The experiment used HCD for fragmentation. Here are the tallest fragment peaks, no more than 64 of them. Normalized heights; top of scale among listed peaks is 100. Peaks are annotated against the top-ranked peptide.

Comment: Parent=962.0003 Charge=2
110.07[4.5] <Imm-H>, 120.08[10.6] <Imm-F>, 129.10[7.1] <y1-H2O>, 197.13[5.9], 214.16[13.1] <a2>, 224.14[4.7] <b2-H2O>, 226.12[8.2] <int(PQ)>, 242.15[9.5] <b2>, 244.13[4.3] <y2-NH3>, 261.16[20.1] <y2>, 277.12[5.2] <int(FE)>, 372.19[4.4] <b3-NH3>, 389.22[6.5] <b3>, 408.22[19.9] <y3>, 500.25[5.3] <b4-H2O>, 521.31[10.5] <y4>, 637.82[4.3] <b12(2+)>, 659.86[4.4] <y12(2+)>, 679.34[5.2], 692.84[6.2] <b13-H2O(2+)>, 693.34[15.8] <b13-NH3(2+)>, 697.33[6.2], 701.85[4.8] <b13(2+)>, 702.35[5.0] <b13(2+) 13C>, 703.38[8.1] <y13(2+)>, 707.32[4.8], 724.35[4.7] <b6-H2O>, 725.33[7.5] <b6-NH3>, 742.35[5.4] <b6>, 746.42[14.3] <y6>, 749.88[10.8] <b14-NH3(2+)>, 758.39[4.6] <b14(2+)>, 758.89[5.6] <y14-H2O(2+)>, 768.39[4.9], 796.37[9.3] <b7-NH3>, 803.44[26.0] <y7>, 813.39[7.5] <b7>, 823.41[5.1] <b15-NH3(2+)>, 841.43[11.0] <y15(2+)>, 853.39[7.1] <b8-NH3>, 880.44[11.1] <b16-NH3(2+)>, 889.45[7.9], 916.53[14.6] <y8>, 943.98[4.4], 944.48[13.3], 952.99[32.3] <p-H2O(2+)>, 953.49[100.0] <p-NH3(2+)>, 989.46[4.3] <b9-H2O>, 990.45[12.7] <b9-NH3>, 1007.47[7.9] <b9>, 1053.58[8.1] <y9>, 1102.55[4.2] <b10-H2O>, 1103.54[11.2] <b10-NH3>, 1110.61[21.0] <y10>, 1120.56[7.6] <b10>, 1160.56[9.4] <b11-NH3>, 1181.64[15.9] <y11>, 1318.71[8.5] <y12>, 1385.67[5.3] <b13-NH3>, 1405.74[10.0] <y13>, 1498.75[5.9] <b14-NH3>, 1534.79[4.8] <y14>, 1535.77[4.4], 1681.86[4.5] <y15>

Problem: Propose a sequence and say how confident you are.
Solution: QLFESHAGHLGPQLFNK
Probability: 0.99
Other candidates: n/a